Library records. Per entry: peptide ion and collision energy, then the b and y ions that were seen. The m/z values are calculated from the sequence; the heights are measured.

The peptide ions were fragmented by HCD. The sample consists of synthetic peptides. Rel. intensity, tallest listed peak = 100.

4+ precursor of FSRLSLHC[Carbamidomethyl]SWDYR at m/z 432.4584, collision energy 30
175.119|20 "y1+"
227.108|2 "y3++"
338.182|100 "y2+"
391.209|2 "b3+"
421.238|12 "b7++"
453.209|41 "y3+"
501.253|11 "b8++"
504.293|2 "b4+"
512.209|5 "y7++"
527.253|17 "y12+++"
544.769|2 "b9++"
591.325|5 "b5+"
639.289|11 "y4+"
704.409|15 "b6+"
726.321|14 "y5+"
841.468|10 "b7+"
886.351|16 "y6+"

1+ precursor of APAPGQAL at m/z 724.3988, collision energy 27
169.097|3 "b2+"
240.134|2 "b3+"
331.198|1 "y3+"
337.187|2 "b4+"
394.208|2 "b5+"
485.272|100 "y5+"
522.267|13 "b6+"
556.309|13 "y6+"
593.304|9 "b7+"
653.362|7 "y7+"

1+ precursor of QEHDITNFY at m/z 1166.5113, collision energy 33
258.108|5 "b2+"
395.167|42 "b3+"
510.194|100 "b4+"
623.278|62 "b5+"
724.326|19 "b6+"
838.369|16 "b7+"
909.410|27 "y7+"
985.437|14 "b8+"

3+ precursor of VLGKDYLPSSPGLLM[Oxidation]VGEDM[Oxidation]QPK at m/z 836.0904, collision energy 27
147.113|1 "y1+"
213.160|6 "b2+"
244.166|19 "y2+"
270.181|1 "b3+"
372.224|3 "y3+"
398.276|3 "b4+"
443.755|1 "b8++"
460.213|3 "y8++"
487.271|1 "b9++"
513.303|4 "b5+"
519.260|10 "y4+"
530.787|1 "b10++"
533.731|15 "y9++"
590.273|16 "y10++"
607.824|10 "b12++"
634.286|10 "y5+"
646.815|2 "y11++"
664.366|12 "b13++"
676.366|9 "b6+"
720.909|9 "b14++"
723.852|90 "y13++"
763.329|12 "y6+"
767.368|12 "y14++"
789.451|92 "b7+"
794.426|12 "b15++"
810.884|1 "y15++"
820.351|100 "y7+"
843.960|7 "b16++"
859.410|49 "y16++"
886.503|3 "b8+"
915.952|3 "y17++"
919.419|48 "y8+"
973.535|7 "b9+"
1060.567|36 "b10+"
1066.454|45 "y9+"
1068.024|1 "b20++"
1132.053|1 "b21++"
1147.556|4 "y21++"
1157.620|1 "b11+"
1179.538|19 "y10+"
1214.642|9 "b12+"
1292.622|1 "y11+"
1327.726|12 "b13+"
1349.644|4 "y12+"
1440.810|6 "b14+"
1446.697|5 "y13+"
1587.845|1 "b15+"

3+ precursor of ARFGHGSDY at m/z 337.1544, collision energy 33
182.081|23 "y1+"
228.146|20 "b2+"
285.151|100 "b5++"
313.662|81 "b6++"
357.178|28 "b7++"
375.214|5 "b3+"
414.691|22 "b8++"
432.235|72 "b4+"
569.294|21 "b5+"
626.316|6 "b6+"

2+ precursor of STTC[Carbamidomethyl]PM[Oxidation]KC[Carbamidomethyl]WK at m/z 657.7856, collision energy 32
147.113|32 "y1+"
189.087|31 "b2+"
333.192|16 "y2+"
433.207|22 "y6++"
493.223|32 "y3+"
513.222|30 "y7++"
563.746|33 "y8++"
614.270|11 "y9++"
621.318|18 "y4+"
768.353|6 "y5+"
865.406|100 "y6+"
982.379|11 "b8+"
1025.437|24 "y7+"
1126.484|22 "y8+"

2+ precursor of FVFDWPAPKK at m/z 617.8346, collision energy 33
147.113|5 "y1+"
247.144|40 "b2+"
275.208|4 "y2+"
363.719|4 "y6++"
372.261|49 "y3+"
443.298|8 "y4+"
494.766|6 "y8++"
509.239|8 "b4+"
540.350|58 "y5+"
544.300|3 "y9++"
726.430|50 "y6+"
841.457|26 "y7+"
988.525|100 "y8+"
1087.594|8 "y9+"

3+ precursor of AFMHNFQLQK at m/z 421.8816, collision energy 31
147.113|45 "y1+"
219.113|18 "b2+"
275.171|24 "y2+"
374.665|1 "b6++"
388.255|36 "y3+"
457.746|100 "y7++"
487.212|4 "b4+"
516.314|13 "y4+"
523.266|47 "y8++"
596.800|21 "y9++"
601.255|10 "b5+"
663.382|23 "y5+"
748.324|5 "b6+"
777.425|70 "y6+"
876.382|5 "b7+"
914.484|25 "y7+"

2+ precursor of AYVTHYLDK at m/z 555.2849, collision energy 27
147.113|18 "y1+"
235.108|100 "b2+"
262.140|18 "y2+"
334.176|18 "b3+"
338.177|7 "y5++"
375.224|7 "y3+"
388.701|13 "y6++"
435.224|7 "b4+"
438.235|67 "y7++"
519.766|51 "y8++"
538.287|22 "y4+"
572.283|8 "b5+"
675.346|34 "y5+"
735.346|10 "b6+"
776.394|99 "y6+"
848.430|9 "b7+"
875.462|99 "y7+"
963.457|19 "b8+"
1038.526|5 "y8+"

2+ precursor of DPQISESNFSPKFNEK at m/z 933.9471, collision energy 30
147.113|7 "y1+"
213.087|11 "b2+"
276.155|8 "y2+"
341.146|100 "b3+"
390.198|23 "y3+"
454.230|50 "b4+"
537.267|29 "y4+"
541.262|18 "b5+"
599.299|4 "y10++"
663.820|2 "y11++"
665.362|7 "y5+"
670.304|7 "b6+"
707.336|9 "y12++"
757.336|7 "b7+"
762.414|84 "y6+"
763.878|14 "y13++"
827.907|9 "y14++"
849.446|43 "y7+"
860.894|2 "b15++"
871.379|3 "b8+"
876.434|98 "y15++"
996.515|19 "y8+"
1018.448|7 "b9+"
1105.480|5 "b10+"
1110.558|17 "y9+"
1197.590|35 "y10+"
1326.632|15 "y11+"
1413.664|51 "y12+"
1526.749|6 "y13+"